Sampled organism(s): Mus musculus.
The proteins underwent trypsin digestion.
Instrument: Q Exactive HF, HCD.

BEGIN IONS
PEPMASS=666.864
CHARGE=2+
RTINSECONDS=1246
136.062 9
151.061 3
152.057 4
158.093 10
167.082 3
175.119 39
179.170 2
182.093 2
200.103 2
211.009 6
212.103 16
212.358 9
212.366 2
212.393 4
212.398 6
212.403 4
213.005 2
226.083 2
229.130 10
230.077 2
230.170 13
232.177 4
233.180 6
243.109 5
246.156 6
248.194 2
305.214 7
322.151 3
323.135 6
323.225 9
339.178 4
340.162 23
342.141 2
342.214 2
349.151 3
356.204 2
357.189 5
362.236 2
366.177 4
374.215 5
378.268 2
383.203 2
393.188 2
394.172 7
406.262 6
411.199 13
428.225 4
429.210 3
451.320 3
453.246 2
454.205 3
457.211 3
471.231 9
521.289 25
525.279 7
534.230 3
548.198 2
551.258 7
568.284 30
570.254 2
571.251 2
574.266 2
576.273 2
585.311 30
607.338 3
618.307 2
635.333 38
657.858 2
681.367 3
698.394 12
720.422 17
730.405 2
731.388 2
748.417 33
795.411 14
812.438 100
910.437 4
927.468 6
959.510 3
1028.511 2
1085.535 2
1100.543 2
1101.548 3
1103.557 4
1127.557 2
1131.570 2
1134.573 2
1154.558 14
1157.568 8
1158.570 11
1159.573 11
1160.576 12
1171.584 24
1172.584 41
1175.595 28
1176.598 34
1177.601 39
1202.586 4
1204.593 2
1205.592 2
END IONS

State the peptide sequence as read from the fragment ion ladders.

In neutral form, the 2+ precursor at m/z 666.864 has a mass of 1331.713 Da.

For the y series, read from the C-terminus and start from water plus a proton (19.018):
y1 175.119: +156.101 = R
y2 246.156: +71.037 = A
y3 374.215: +128.059 = Q
y5 585.311: +211.096 = possibly N + P
y6 698.394: +113.083 = L/I
y7 812.438: +114.044 = N
y8 927.468: +115.030 = D
Subtracting the last y ion from MH+: 405.25 = T with the terminal +304.21

b series, read from the N-terminus, starting from a proton (1.007):
b1 406.262: +405.255 = T with the terminal +304.21
b2 521.289: +115.027 = D
b3 635.333: +114.044 = N
b4 748.417: +113.084 = L/I
b6 959.510: +211.093 = possibly N + P
Last b ion to MH+ minus water: 355.20 = an unassigned stretch

Reading, N- to C-terminus: (+304.21)-TDNL<211.093>QAR (unresolved stretches are given as masses). L = Leu or Ile.

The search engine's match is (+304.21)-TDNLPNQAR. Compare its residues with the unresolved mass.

211.093 = PN (calculated 211.096)
Its calculated mass is 1331.712 Da, and the precursor gives 1331.713.

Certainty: very strong
Fragment matches: 175.119 y1 | 246.156 y2 | 374.215 y3 | 585.311 y5 | 698.394 y6 | 812.438 y7 | 927.468 y8 | 406.262 b1 | 521.289 b2 | 635.333 b3 | 748.417 b4 | 959.510 b6 | 158.093 y1-NH3 | 229.130 y2-NH3 | 356.204 y3-H2O | 357.189 y3-NH3 | 471.231 y4-NH3 | 568.284 y5-NH3 | 681.367 y6-NH3 | 795.411 y7-NH3 | 910.437 y8-NH3 | 618.307 b3-NH3 | 730.405 b4-H2O | 731.388 b4-NH3 | 378.268 a1 | 607.338 a3 | 720.422 a4 | 657.858 parent-H2O++ | 200.103 internal-QA | 212.103 internal-PN | 230.077 internal-DN | 243.109 internal-NQ | 340.162 internal-PNQ | 411.199 internal-PNQA | 453.246 internal-LPNQ | 305.214 cleaved tag